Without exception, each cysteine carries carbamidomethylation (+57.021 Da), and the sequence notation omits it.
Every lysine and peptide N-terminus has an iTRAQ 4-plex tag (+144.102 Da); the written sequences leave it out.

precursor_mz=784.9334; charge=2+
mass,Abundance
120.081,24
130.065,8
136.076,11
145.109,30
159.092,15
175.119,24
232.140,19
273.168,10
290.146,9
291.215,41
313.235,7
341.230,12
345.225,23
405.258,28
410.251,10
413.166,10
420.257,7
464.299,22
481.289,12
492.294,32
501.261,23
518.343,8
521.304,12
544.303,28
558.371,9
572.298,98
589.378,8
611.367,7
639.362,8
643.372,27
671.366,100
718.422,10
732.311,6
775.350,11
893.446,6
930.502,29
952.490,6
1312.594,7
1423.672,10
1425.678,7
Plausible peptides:
1. SLFFPDEAINK (high)
PTMs: only the fixed ones
Monoisotopic mass: 1567.8490 Da
Intensity explained: 39%
Cleavages seen: 9 of 10
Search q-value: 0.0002
Protein's organism: Mus musculus
Observed mass: 1567.852 Da
Annotated peaks: {"291.215": "y1", "405.258": "y2", "518.343": "y3", "589.378": "y4", "718.422": "y5", "930.502": "y7", "232.140": "b1", "345.225": "b2", "492.294": "b3", "639.362": "b4", "464.299": "a3", "611.367": "a4", "413.166": "PDEA internal", "120.081": "imm(F)", "145.109": "tag ion"}

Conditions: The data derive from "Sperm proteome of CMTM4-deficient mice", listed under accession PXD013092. The biological source of the sample is Mus musculus. Recorded for this sample: material: sperm; itraq mix: Cmtm4 knockout and wild type. Cleaved with trypsin. The instrument was Q Exactive.